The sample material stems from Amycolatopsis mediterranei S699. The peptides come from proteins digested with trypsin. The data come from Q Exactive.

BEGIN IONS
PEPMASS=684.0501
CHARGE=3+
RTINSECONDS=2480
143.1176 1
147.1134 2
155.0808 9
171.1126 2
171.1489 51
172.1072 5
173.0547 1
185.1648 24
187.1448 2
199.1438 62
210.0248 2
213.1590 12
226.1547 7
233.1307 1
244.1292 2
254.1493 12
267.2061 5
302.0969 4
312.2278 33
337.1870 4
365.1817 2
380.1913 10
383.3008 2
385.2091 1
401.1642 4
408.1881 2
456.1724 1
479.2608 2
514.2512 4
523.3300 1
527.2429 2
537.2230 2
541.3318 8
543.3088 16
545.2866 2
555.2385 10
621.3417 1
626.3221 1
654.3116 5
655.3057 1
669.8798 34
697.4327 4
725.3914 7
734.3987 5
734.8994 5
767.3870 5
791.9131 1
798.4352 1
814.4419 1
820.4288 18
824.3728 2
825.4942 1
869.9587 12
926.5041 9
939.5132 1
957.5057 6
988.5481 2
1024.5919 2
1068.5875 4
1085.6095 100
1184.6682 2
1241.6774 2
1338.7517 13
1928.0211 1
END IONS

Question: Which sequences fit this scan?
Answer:
1. VVLVGDEPGVPYQRPPLSK [99%]

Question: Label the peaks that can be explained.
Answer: {"y1+": 147.1134, "int PG": 155.0808, "a2+": 171.1489, "int GD": 173.0547, "int VL-CO": 185.1648, "b2+": 199.1438, "int VL": 213.1590, "int PGV": 254.1493, "int GDE": 302.0969, "b3+": 312.2278, "int LVGD": 385.2091, "int VGDE": 401.1642, "y5-H2O+": 523.3300, "y5+": 541.3318, "y9++": 543.3088, "int PYQR": 545.2866, "y12++": 669.8798, "y6+": 697.4327, "y13-H2O++": 725.3914, "y13++": 734.3987, "y13++ 13C": 734.8994, "y14++": 791.9131, "y15++": 820.4288, "y7+": 825.4942, "y16++": 869.9587, "y17++": 926.5041, "y8+": 988.5481, "y9-NH3+": 1068.5875, "y9+": 1085.6095, "y10+": 1184.6682, "y12+": 1338.7517}

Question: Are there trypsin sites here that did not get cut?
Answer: None were missed.

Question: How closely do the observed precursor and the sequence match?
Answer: Calculated m/z: 684.0492; error: +1.3 ppm.

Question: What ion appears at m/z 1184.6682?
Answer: The signal at m/z 1184.6682 is annotated y10+: the last 10 residues (VPYQRPPLSK), charge 1+.

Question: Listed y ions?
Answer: y1, y5, y6, y7, y8, y9, y10, y12, y13, y14, y15, y16 and y17.